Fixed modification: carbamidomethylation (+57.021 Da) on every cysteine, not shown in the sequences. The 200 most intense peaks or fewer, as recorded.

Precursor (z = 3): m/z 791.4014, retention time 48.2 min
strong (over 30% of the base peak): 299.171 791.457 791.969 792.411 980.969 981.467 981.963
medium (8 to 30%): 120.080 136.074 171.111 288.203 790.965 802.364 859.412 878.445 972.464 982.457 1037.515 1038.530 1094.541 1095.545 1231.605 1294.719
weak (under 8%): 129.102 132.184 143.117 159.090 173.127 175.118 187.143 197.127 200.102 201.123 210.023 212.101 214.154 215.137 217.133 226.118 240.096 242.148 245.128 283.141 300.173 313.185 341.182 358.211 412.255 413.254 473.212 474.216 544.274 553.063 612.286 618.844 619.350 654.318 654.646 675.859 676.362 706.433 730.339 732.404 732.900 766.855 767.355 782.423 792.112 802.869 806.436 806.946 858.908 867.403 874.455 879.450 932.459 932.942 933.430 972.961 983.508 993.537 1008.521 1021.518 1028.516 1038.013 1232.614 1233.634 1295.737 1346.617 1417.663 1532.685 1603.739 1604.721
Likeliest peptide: VAQLPFIADADHGYGNALNVMR, fairly confident, 90%
Mods: none | Elemental formula: C105H162N30O31S | Calculated mass: 2371.1743 Da | Precursor error: +3.4 ppm | Intensity explained: 52% | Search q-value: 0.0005 | Observed mass: 2371.182 Da
Fragment annotation: 120.080 (immonium F), 136.074 (immonium Y), 143.117 (a2), 171.111 (b2), 175.118 (y1), 200.102 (int AQ), 214.154 (int QL-CO), 217.133 (int PF-CO), 242.148 (int QL), 245.128 (int PF), 299.171 (b3), 300.173 (b3 isotope), 313.185 (int AQL), 358.211 (int LPF), 412.255 (b4), 413.254 (b4 isotope), 544.274 (int PFIAD), 766.855 (y14²⁺), 767.355 (y14²⁺ isotope), 802.364 (y15²⁺), 802.869 (y15²⁺ isotope), 858.908 (y16²⁺), 859.412 (y16²⁺ isotope), 874.455 (y8), 972.464 (y18-NH3²⁺), 972.961 (y18-NH3²⁺ isotope), 980.969 (y18²⁺), 981.467 (y18²⁺ isotope), 981.963 (y18²⁺ 2nd isotope), 982.457 (y18²⁺ 3rd isotope), 1028.516 (y19-H2O²⁺), 1037.515 (y9), 1094.541 (y10), 1095.545 (y10 isotope), 1231.605 (y11), 1232.614 (y11 isotope), 1346.617 (y12), 1417.663 (y13), 1532.685 (y14), 1603.739 (y15)

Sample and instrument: The digest was prepared with trypsin. Fragmentation was carried out by HCD, with LTQ Orbitrap Elite as the instrument.